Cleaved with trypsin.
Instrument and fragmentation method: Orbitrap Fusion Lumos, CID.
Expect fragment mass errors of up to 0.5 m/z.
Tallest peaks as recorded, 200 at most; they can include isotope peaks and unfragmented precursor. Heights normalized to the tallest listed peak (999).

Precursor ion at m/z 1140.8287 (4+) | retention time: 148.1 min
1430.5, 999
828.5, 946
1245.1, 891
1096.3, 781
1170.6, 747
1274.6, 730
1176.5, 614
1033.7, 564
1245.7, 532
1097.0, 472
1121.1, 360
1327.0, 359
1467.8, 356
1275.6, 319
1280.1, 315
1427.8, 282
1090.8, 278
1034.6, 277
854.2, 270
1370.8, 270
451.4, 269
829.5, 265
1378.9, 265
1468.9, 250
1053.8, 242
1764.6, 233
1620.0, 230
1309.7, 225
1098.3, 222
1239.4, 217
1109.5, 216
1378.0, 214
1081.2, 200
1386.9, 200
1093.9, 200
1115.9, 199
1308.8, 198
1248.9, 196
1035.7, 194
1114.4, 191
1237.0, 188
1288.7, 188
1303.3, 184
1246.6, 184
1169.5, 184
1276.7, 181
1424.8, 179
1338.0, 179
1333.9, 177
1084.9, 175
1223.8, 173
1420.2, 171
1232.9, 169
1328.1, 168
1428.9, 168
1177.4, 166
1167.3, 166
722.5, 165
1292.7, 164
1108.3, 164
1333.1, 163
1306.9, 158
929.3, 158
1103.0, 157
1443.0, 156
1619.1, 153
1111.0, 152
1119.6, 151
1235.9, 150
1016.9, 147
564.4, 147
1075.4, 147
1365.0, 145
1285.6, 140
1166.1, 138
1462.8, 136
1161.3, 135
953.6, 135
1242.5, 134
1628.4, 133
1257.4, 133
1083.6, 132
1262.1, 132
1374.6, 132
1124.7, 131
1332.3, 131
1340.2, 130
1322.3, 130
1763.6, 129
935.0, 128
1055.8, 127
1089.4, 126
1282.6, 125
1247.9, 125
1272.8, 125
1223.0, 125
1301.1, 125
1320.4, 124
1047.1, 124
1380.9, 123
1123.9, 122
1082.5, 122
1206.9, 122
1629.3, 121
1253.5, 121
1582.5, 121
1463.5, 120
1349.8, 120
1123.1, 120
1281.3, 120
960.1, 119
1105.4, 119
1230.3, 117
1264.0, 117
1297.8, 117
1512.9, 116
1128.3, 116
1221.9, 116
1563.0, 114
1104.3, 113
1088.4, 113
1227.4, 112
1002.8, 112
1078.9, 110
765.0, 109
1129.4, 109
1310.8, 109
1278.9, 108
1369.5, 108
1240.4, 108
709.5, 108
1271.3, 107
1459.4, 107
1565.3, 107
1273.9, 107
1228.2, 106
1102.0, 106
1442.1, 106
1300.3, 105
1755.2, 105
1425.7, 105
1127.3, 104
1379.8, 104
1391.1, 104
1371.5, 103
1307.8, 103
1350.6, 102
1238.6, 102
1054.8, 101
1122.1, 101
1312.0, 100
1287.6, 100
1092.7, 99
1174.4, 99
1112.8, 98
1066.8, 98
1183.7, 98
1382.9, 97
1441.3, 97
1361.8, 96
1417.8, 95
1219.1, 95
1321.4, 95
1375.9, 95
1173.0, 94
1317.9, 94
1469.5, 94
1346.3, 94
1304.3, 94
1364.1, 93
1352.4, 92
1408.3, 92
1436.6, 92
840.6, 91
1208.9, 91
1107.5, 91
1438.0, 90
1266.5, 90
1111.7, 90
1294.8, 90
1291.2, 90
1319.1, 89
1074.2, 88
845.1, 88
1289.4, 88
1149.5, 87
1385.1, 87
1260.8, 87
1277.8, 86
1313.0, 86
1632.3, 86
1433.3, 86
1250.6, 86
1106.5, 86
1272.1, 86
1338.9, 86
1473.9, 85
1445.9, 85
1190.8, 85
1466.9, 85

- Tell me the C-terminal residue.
  R, arginine.

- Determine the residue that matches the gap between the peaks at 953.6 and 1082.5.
  With a residue mass of 129.0, glutamate (E) matches the gap of 128.9.

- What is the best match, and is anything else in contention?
  - [TMTpro]-FQEMIETTLDMDQVENHEFLVK[TMTpro]PSFDPNLSELR	99%

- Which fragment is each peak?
  828.5 is y7, 1274.6 is y11, 1033.7 is y15²⁺, 1098.3 is y16²⁺, 1223.8 is y18²⁺, 1338.0 is y20²⁺, 1459.4 is y22²⁺, 1582.5 is y24²⁺, 709.5 is b3, 840.6 is b4, 953.6 is b5, 1082.5 is b6, 1512.9 is b10, 1427.8 is b21²⁺, 1096.3 is b22³⁺, 1245.1 is b26³⁺, 1183.7 is b7 or b17²⁺, 829.5 is y7+i, 1275.6 is y11+i

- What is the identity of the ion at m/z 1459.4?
  The identity of the m/z 1459.4 peak is y22²⁺: the last 22 residues (DQVENHEFLVKPSFDPNLSELR), charge 2+.

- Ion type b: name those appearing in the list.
  b3, b4, b5, b6, b10, b21, b22 and b26.